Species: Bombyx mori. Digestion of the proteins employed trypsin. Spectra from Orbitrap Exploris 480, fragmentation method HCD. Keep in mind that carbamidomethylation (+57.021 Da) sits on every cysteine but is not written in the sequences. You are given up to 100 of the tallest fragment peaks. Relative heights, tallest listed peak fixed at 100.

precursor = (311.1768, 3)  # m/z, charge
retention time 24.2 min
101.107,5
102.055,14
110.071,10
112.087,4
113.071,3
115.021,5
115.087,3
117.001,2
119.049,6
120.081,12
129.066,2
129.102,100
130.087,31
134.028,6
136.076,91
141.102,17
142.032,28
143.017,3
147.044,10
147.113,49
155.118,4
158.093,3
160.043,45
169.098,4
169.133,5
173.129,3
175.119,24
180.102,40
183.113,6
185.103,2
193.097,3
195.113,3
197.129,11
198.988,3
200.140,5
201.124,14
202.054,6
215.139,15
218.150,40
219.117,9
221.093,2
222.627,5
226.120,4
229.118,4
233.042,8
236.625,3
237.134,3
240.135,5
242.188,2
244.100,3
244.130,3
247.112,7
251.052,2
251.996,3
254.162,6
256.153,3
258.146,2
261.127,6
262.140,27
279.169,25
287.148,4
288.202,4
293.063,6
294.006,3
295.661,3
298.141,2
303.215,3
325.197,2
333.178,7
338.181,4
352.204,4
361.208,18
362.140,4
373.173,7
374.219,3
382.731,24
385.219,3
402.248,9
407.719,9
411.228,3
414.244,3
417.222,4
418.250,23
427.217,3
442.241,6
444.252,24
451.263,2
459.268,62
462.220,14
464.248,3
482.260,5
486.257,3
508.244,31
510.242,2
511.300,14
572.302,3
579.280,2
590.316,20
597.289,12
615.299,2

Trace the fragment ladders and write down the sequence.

For the precursor at m/z 311.1768 in charge state 3+, the neutral mass is 930.509 Da.

Starting from water plus a proton (19.018), the y series reads from the C-terminus:
y1 147.113: +128.095 = K
y2 218.150: +71.037 = A
y3 333.178: +115.028 = D
y4 462.220: +129.042 = E
y5 590.316: +128.096 = K
Step from the last y ion to MH+: 341.20 = a stretch of undetermined residues

Putting the steps together: {341.20}KEDAK. This is not a full sequence.

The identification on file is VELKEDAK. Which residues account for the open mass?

341.20: VEL, 341.195 by calculation
Its calculated mass is 930.502 Da, and the precursor gives 930.509.

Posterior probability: 0.90
Explained peaks: y1-H2O at 129.10; y1 at 147.11; y2 at 218.15; y1-NH3 at 130.09; y5 at 590.32; a2 at 201.12; E immonium at 102.06; y4 at 462.22; y7-H2O^2+ at 407.72; y3 at 333.18; y2-H2O at 200.14; K immonium at 101.11; y6^2+ at 352.20; b2 at 229.12; y5-NH3^2+ at 287.15; y5-H2O at 572.30; y5^2+ at 295.66